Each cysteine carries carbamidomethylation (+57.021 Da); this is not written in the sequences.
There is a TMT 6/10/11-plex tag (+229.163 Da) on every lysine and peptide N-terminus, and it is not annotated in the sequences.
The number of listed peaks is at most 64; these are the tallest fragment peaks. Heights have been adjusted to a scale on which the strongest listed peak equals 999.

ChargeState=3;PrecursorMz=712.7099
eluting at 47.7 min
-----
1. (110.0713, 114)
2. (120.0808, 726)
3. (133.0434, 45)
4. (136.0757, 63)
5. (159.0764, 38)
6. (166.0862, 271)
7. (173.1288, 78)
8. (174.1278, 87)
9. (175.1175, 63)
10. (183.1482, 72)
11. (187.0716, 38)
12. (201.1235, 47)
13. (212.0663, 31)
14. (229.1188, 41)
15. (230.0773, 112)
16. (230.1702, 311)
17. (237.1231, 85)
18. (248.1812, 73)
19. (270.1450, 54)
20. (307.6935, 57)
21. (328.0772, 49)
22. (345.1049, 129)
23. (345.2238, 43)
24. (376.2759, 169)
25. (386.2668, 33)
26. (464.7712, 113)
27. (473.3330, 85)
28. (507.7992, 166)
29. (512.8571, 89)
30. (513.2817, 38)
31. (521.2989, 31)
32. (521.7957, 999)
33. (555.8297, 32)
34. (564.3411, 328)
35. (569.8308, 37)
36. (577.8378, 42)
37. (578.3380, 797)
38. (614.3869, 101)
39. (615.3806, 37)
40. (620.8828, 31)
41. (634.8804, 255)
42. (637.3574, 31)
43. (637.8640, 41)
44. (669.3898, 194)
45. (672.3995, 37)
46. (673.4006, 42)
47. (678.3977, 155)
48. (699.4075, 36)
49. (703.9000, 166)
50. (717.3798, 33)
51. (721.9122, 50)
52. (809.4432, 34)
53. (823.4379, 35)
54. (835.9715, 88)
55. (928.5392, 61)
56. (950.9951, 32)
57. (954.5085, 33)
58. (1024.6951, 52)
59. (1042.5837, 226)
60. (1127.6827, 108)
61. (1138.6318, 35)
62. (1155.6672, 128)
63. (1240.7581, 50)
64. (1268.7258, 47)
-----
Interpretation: RIDLSNNLISSIDNDAF, probability 99%
Elemental formula: C89[13C]4H151N24[15N]O32
Calculated monoisotopic mass: 2135.1062 Da
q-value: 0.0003
Source protein: Opticin (OPTC, Q9UBM4)
Precursor neutral mass: 2135.108 Da
Specificity: one end was not made by the enzyme
Residues the ladder does not order: I2-D3, L4-N6, I12-D13, N14-D15
Fragment ions: 120.0808: imm F, 159.0764: DA-CO internal, 166.0862: y1, 173.1288: LS-CO internal, 187.0716: DA internal, 201.1235: LS internal, 229.1188: ID internal, 230.0773: DN internal, 230.1702: tag ion, 237.1231: y2, 307.6935: b3++, 345.1049: DND internal, 386.2668: b1, 464.7712: b6++, 513.2817: b7-NH3++, 521.7957: b7++, 578.3380: b8++, 614.3869: b3, 634.8804: b9++, 669.3898: b10-H2O++, 678.3977: b10++, 721.9122: b11++, 835.9715: b13++, 928.5392: b6, 1042.5837: b7, 1138.6318: b8-NH3, 1155.6672: b8

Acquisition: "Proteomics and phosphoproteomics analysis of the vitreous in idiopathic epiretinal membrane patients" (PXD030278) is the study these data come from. Source species: Homo sapiens. The sample: material: vitreous humor. Digest: trypsin. MS2 spectra: HCD, acquired on Orbitrap Exploris 480.